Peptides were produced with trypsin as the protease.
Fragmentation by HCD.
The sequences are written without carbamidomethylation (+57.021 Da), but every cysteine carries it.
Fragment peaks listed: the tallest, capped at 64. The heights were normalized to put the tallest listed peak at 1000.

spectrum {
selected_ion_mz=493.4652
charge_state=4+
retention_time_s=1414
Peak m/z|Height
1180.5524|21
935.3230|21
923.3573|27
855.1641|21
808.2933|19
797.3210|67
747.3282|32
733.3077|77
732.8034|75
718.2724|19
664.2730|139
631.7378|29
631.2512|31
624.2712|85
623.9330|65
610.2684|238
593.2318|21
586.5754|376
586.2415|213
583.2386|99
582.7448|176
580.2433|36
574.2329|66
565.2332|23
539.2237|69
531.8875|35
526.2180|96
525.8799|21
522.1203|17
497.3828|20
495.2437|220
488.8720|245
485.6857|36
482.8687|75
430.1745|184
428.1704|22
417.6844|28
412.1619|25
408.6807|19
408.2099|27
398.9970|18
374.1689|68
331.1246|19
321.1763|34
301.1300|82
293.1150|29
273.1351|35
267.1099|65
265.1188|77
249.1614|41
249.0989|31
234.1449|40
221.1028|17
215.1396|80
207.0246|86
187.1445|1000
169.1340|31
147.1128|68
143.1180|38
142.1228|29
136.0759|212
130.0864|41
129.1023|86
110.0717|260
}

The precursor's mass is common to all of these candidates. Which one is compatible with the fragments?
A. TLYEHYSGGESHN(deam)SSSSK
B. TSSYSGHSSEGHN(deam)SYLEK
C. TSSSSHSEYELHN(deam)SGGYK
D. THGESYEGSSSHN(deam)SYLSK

TLYEHYSGGESHN(deam)SSSSK, option A. Ion matches (b and y): 19 for A, 4 for B, 2 for C and 3 for D.

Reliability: near certain
Fragment matches:
- 147.1128: y1
- 234.1449: y2
- 321.1763: y3
- 408.2099: y4
- 495.2437: y5
- 610.2684: y6
- 747.3282: y7
- 374.1689: y7^2+
- 417.6844: y8^2+
- 539.2237: y11^2+
- 582.7448: y12^2+
- 664.2730: y13^2+
- 732.8034: y14^2+
- 488.8720: y14^3+
- 797.3210: y15^2+
- 531.8875: y15^3+
- 586.2415: y16^3+
- 623.9330: y17^3+
- 215.1396: b2
- 129.1023: y1-H2O
- 130.0864: y1-NH3
- 408.6807: y8-H2O^2+
- 574.2329: y12-NH3^2+
- 187.1445: a2
- 249.0989: int(EH-H2O)
- 265.1188: int(YE-CO)
- 267.1099: int(EH)
- 273.1351: int(HY-CO)
- 293.1150: int(YE)
- 301.1300: int(HY)
- 331.1246: int(SGGE)
- 412.1619: int(YEH-H2O)
- 430.1745: int(YEH)
- 110.0717: Imm-H
- 136.0759: Imm-Y
- 586.5754: y16^3+ iso1
- 624.2712: y17^3+ iso1
- 733.3077: y14^2+ iso1